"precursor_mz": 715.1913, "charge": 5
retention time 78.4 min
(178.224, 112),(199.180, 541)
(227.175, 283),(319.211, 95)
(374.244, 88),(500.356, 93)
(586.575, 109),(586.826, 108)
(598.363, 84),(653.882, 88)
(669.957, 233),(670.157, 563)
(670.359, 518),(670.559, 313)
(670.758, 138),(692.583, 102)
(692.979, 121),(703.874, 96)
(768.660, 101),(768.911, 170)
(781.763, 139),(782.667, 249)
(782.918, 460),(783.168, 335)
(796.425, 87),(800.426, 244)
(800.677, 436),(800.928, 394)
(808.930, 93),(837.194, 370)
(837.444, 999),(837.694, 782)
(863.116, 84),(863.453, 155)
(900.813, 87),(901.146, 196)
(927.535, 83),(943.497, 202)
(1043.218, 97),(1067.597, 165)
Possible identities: {"LIFAGK[GG]QLEDGRTLSDYNIQKESTLHLVLR": "fairly confident, 85%"}
Calculated monoisotopic mass: 3570.9158 Da
Precursor neutral mass: 3570.920 Da
Ions assigned: a2 (199.180), b2 (227.175), y5²⁺ (319.211), b3 (374.244), y4 (500.356), y10²⁺ (598.363), y11-NH3²⁺ (653.882), y28⁵⁺ (669.957), y28⁵⁺ isotope (670.157), y28⁵⁺ 2nd isotope (670.359), y28⁵⁺ 3rd isotope (670.559), y20³⁺ (781.763), y22³⁺ (863.116), y22³⁺ isotope (863.453), y23³⁺ (900.813), y23³⁺ isotope (901.146), y24³⁺ (943.497), y26³⁺ (1043.218)

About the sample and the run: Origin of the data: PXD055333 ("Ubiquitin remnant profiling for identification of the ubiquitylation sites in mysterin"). The origin of the sample is Homo sapiens. Sample details: strain: HEK293T; material: cells; genotype: mysterin RING finger and RZ finger mutant (H4014N/H4509A) overexpression; extract: K-ε-GG ubiquitin remnant peptide enrichment. enzyme=trypsin. Acquisition: HCD on Orbitrap Fusion Lumos.